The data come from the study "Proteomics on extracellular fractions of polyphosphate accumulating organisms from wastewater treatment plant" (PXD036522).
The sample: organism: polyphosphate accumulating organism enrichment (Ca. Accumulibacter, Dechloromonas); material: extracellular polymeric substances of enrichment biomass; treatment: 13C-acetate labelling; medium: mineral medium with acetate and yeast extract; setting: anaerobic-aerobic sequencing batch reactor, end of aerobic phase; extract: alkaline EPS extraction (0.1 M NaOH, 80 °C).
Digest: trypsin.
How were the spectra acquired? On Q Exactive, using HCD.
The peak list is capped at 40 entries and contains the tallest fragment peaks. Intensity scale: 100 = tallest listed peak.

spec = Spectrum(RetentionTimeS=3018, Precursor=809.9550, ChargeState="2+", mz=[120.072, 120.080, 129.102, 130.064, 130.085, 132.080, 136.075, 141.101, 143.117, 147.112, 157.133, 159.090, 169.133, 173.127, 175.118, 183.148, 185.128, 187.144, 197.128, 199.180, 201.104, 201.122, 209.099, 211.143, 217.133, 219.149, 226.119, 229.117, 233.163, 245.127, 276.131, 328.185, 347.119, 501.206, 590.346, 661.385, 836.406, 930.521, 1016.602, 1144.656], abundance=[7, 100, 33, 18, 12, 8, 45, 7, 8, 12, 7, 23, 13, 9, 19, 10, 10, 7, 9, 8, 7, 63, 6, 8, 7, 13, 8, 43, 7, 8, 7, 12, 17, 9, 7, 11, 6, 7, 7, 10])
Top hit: DIVFGALELALASATK [0.90]
Formula: C74H123N17O23
Calculated mass: 1617.8978 Da
Error: -1.4 ppm
Matched intensity: 53%
Precursor neutral mass: 1617.895 Da
Order not fixed by the main ion series: D1-I2, G5-A6, L7-L9, L11-T15
Peak labels: 120.080 -> immonium F; 201.122 -> a2; 229.117 -> b2; 129.102 -> y1-H2O; 328.185 -> b3; 130.085 -> y1-NH3; 147.112 -> y1; 661.385 -> y7; 185.128 -> AL internal; 1144.656 -> y12; 276.131 -> FGA internal; 590.346 -> y6; 157.133 -> AL-CO internal; 1016.602 -> y10